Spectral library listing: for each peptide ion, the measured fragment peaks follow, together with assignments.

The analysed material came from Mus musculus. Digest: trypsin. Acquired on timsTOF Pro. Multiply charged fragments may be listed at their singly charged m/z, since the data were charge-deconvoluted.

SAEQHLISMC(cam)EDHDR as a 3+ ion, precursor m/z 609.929
241.0810	3	?
263.1063	6	y4-17^2+
270.1300	3	?
271.6152	4	y4^2+
272.1321	3	y2-18
318.1255	4	?
345.2235	3	?
349.1618	3	?
362.2187	4	?
386.6788	4	?
427.2052	11	y3
471.2402	8	?
471.8743	4	?
474.2710	4	?
482.2414	4	?
484.1695	4	?
496.1712	4	?
514.7223	4	?
542.2329	18	y4
551.2983	3	?
554.2410	4	?
581.2488	9	?
591.2797	4	?
592.1463	5	?
596.6470	3	?
603.9266	11	precursor-18^3+
605.5943	4	?
638.3381	4	?
653.2562	6	y5-18
666.3123	5	b6
672.2826	5	?
700.3256	3	?
706.8012	6	y11^2+
707.3172	11	?
707.8054	7	?
724.0191	4	?
727.3745	12	?
730.3779	6	?
753.3168	4	?
762.3280	11	y12-17^2+
779.3978	11	b7
787.3481	3	?
790.3407	3	?
801.3850	4	?
808.3392	4	?
823.3956	6	?
831.3016	18	y6
836.3553	6	?
848.4224	6	b8-18
849.4420	3	?
949.4485	3	?
962.3476	8	y7
988.4968	4	?
1031.3604	4	y8-18
1049.3896	8	y8
1050.3759	3	?
1111.9290	4	?
1162.4532	7	y9
1164.4508	4	?
1276.5500	7	?
1523.6323	8	y12-17
1724.8745	10	?
1827.7687	100	precursor
1827.9095	4	?
Confidence: 0.99

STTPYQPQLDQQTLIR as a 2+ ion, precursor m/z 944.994
340.1611	3	?
361.1860	4	?
388.1906	5	?
389.1806	28	int(PYQ)
401.2834	4	y3
448.2131	3	?
453.2416	3	?
467.2178	4	?
488.2100	4	?
490.2309	14	int(TPYQ)
533.2412	6	?
536.1904	3	?
538.2578	8	?
550.2484	8	b5
555.2914	9	?
568.2807	5	?
604.2657	3	?
606.3478	4	y10^2+
614.2986	5	?
617.2714	4	?
630.3967	10	y5
642.2878	7	?
643.2899	13	?
660.2946	21	b6-18
662.3665	5	?
668.3719	11	?
670.3785	17	y11^2+
678.3104	11	b6
680.3123	8	?
711.3485	3	?
727.3711	5	?
752.8809	5	?
758.4446	4	y6
759.4622	3	?
850.9493	6	y14^2+
857.3721	3	?
872.9538	3	?
873.4780	9	y7
914.9800	3	?
923.4732	4	?
936.9792	4	?
946.7931	5	?
947.1092	8	?
948.4425	4	?
970.4655	3	?
974.4988	3	?
986.5584	7	y8
1022.4670	4	?
1078.8254	3	?
1082.4624	3	?
1171.3467	5	?
1194.6357	4	y10-17
1211.6759	100	y10
1225.5887	10	?
1227.5822	4	?
1277.6338	3	?
1300.6815	4	?
1327.3567	3	?
1338.6887	8	?
1484.7806	3	y12-18
1583.8206	5	?
1599.8518	90	y13
1683.8969	15	y14-17
1702.8997	18	?
Confidence: 0.99